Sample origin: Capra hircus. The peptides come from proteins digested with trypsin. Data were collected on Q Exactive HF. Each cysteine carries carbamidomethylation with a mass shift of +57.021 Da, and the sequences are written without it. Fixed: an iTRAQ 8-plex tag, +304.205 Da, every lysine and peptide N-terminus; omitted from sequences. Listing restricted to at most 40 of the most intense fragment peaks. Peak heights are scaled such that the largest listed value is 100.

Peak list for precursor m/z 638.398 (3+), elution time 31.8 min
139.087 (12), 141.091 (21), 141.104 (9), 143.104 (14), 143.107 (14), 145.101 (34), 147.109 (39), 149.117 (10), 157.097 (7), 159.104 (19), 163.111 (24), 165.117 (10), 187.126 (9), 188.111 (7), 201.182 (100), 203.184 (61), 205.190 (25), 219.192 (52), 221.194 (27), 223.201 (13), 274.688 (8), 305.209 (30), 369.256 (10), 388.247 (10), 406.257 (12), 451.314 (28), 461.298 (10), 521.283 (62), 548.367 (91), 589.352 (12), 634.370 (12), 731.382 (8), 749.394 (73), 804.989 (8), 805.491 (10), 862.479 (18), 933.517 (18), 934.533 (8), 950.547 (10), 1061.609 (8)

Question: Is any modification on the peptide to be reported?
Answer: No, none.

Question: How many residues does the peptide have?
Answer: 9 residues.

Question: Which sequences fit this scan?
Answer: TDIDIAKPK
P(correct): 99%
Other contenders: none

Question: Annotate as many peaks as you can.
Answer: 451.314 = y1 | 548.367 = y2 | 274.688 = y2++ | 406.257 = b1 | 521.283 = b2 | 634.370 = b3 | 749.394 = b4 | 862.479 = b5 | 933.517 = b6 | 731.382 = b4-H2O | 305.209 = cleaved tag

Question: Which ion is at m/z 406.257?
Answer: m/z 406.257 is labelled b1, which refers to the first residue (T), charge 1+.